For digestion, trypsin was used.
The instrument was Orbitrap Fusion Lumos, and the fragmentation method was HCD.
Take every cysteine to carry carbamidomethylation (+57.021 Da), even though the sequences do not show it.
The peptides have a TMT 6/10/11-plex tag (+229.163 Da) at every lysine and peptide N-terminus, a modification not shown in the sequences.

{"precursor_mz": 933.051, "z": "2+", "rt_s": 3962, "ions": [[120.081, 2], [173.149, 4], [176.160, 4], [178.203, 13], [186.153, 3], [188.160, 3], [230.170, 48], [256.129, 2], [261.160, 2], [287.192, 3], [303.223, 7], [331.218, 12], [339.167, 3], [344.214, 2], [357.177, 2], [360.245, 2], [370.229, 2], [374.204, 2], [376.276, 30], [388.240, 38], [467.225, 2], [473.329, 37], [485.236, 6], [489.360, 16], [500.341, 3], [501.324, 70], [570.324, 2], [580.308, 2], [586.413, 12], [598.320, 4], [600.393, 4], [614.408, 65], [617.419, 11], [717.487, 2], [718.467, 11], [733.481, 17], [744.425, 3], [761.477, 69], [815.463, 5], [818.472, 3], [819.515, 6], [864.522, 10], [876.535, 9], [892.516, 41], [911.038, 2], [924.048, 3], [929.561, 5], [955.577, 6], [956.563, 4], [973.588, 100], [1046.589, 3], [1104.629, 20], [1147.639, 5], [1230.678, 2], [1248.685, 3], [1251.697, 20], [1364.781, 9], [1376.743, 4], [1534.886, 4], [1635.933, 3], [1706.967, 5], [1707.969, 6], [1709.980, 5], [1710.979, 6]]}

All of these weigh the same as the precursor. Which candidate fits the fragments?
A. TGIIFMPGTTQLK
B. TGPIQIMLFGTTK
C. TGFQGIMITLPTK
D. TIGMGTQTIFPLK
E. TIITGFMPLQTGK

Answer: A
Match counts for b and y ions: 21 for A, 4 for B, 4 for C, 9 for D and 3 for E.

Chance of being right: 99%
Fragment assignments: {"120.081": "immonium F", "230.170": "whole tag", "256.129": "internal-PGT", "261.160": "internal-IF", "303.223": "a1", "331.218": "b1", "357.177": "internal-PGTT", "360.245": "a2", "370.229": "b2-H2O", "376.276": "y1", "388.240": "b2", "473.329": "a3", "485.236": "internal-PGTTQ", "489.360": "y2", "501.324": "b3", "586.413": "a4", "598.320": "internal-PGTTQL", "600.393": "y3-NH3", "614.408": "b4", "617.419": "y3", "718.467": "y4", "733.481": "a5", "761.477": "b5", "819.515": "y5", "864.522": "a6", "876.535": "y6", "892.516": "b6", "924.048": "precursor-H2O^2", "955.577": "y7-H2O", "956.563": "y7-NH3", "973.588": "y7", "1046.589": "b8", "1104.629": "y8", "1147.639": "b9", "1230.678": "b10-H2O", "1248.685": "b10", "1251.697": "y9", "1364.781": "y10", "1376.743": "b11", "1534.886": "y12"}